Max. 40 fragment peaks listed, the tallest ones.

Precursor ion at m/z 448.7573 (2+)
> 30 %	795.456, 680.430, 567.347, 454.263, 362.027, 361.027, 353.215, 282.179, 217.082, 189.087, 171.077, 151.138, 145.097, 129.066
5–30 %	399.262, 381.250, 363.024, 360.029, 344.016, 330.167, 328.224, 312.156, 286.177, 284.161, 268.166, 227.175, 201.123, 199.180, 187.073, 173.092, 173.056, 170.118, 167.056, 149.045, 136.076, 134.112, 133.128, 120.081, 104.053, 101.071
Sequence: TDLITAMK(+4), near certain
Mods: a SILAC label on K8
Elemental formula: C38H65[2H]4N9O13S
Calculated mass: 895.4987 Da
Precursor error: +1.5 ppm
Intensity explained: 67%
Bonds covered: 7 of 7
Observed mass: 895.500 Da
Order not fixed by the main ion series: none
Fragment ions: [(217.082, "b2"), (454.263, "y4"), (680.430, "y6"), (189.087, "a2"), (567.347, "y5"), (282.179, "y2"), (151.138, "y1"), (795.456, "y7"), (353.215, "y3"), (145.097, "internal TA-CO"), (330.167, "b3"), (133.128, "y1-H2O"), (199.180, "internal LI-CO"), (268.166, "internal ITA-H2O"), (173.092, "internal TA"), (104.053, "imm. M"), (134.112, "y1-NH3"), (286.177, "internal ITA"), (312.156, "b3-H2O"), (328.224, "internal LIT"), (399.262, "internal LITA"), (227.175, "internal LI")]

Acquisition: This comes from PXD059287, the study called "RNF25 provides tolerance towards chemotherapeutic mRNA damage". The sample is from Homo sapiens. The sample: strain: HAP1; material: cells; dose: 5 µM; time: 4 hours; extract: diGly (ubiquitin remnant) peptide enrichment. enzyme=trypsin. Mass spectrometer: Q Exactive Plus. Fragmentation method: HCD.